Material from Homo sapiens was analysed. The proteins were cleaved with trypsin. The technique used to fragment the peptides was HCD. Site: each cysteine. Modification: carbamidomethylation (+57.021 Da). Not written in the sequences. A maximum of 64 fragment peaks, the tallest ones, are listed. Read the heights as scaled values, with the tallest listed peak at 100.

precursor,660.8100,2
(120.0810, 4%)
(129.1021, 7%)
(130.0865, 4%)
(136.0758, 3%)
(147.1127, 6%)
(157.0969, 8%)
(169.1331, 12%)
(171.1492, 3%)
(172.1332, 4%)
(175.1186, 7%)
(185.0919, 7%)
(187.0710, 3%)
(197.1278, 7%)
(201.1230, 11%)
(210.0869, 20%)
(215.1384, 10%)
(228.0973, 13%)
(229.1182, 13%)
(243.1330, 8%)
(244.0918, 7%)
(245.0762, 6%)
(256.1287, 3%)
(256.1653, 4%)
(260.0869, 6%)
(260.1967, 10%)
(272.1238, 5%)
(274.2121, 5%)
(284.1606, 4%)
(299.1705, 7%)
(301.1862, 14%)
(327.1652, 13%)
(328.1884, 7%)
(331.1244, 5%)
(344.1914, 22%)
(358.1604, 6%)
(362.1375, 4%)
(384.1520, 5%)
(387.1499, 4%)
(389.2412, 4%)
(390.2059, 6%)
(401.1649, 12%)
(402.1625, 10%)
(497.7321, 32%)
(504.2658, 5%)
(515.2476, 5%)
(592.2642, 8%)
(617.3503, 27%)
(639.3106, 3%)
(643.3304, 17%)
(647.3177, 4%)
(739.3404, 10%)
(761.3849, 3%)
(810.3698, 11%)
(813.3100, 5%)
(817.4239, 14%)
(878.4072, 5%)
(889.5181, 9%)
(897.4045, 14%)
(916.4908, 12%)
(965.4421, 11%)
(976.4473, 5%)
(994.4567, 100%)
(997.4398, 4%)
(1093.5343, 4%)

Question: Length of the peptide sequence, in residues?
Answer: 12 residues long.

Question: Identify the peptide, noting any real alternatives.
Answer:
#1 [+43.0058]-SPVPSAFSDQSR (prob. 99%)

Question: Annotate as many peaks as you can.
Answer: immonium F 120.0810, int. PS-CO 157.0969, int. PV-CO 169.1331, y1 175.1186, int. PS 185.0919, int. PV 197.1278, b2-H2O 210.0869, b2 228.0973, int. DQ 244.0918, int. PSA 256.1287, int. VPS 284.1606, a3 299.1705, b3 327.1652, int. SDQ 331.1244, y3 390.2059, y9^2 497.7321, y5 592.2642, y6 739.3404, y7 810.3698, y8 897.4045, y9-H2O 976.4473, y9 994.4567, y10 1093.5343